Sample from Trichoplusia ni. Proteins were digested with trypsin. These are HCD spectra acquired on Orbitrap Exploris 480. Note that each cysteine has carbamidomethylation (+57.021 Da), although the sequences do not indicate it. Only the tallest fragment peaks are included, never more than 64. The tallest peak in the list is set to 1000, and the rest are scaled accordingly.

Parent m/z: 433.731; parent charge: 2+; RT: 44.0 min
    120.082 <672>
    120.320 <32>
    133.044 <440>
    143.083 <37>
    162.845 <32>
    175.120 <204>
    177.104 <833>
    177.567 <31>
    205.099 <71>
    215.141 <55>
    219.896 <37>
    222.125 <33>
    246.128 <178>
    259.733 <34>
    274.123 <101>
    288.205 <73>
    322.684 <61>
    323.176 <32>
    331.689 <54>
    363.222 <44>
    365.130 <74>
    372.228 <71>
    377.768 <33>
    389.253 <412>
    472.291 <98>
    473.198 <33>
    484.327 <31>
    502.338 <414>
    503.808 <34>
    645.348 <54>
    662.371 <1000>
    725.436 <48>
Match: GFCLTLR - almost certain, 99%
Modifications: only the fixed ones; Molecular formula: C38H63N11O10S; Calculated mass: 865.4480 Da; Intensity explained: 90%; Bond coverage: 5 of 6; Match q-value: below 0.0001; Protein match: (E3-independent) E2 ubiquitin-conjugating enzyme (LOC113508721, A0A7E5X590); Position in protein: 1294-1300; Precursor neutral mass: 865.447 Da; Order not shown by the fragments: G1-F2
Peak annotations: 120.082: imm. F | 133.044: imm. C(cam) | 175.120: y1 | 177.104: a2 | 205.099: b2 | 215.141: internal-LT | 246.128: internal-CL-CO | 274.123: internal-CL | 288.205: y2 | 322.684: y5-H2O++ | 323.176: y5-NH3++ | 331.689: y5++ | 365.130: b3 | 372.228: y3-NH3 | 389.253: y3 | 484.327: y4-H2O | 502.338: y4 | 645.348: y5-NH3 | 662.371: y5